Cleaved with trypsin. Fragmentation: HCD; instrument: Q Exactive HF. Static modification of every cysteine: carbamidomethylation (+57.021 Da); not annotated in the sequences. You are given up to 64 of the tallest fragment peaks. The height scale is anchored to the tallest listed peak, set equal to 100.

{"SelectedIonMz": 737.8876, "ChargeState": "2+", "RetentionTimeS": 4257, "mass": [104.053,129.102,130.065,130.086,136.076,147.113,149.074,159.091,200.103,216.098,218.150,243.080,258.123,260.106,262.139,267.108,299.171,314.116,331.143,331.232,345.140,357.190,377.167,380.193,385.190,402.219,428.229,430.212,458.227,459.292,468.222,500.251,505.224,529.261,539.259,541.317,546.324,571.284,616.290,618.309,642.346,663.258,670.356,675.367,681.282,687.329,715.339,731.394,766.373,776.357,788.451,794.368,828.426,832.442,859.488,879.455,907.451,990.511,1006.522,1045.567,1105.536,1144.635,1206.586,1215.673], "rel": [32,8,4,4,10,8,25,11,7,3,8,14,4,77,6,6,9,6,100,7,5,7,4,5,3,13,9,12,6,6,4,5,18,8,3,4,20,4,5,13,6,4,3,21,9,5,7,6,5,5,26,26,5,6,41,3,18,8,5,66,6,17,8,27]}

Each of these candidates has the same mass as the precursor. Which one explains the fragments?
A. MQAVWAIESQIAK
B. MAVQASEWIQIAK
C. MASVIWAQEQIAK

A - MQAVWAIESQIAK. Counting the matched b and y ions gives 16 for A, 6 for B and 4 for C.

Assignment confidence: 0.99
Peak identities: 104.05: imm M; 129.10: y_1-H2O; 130.09: y_1-NH3; 147.11: y_1; 159.09: imm W; 200.10: int QA; 216.10: int SQ; 218.15: y_2; 243.08: b_2-NH3; 258.12: int WA; 260.11: b_2; 299.17: int QAV; 314.12: b_3-NH3; 331.14: b_3; 331.23: y_3; 345.14: int ESQ; 357.19: int AVW; 402.22: a_4; 428.23: int AVWA; 430.21: b_4; 458.23: int IESQ; 459.29: y_4; 500.25: int WAIE; 546.32: y_5; 616.29: b_5; 675.37: y_6; 687.33: b_6; 788.45: y_7; 859.49: y_8; 1045.57: y_9; 1144.64: y_10; 1215.67: y_11
Probably co-isolated: EHIGEDLIVTDGTTLLGADDK, 3+, precursor 738.04. Ions: 262.14: y_2; 267.11: b_2; 377.17: y_3; 380.19: b_3; 505.22: y_5; 618.31: y_6; 681.28: b_6; 731.39: y_7; 794.37: b_7; 832.44: y_8; 907.45: b_8; 990.51: y_10; 1006.52: b_9; 1105.54: y_11; 1206.59: y_12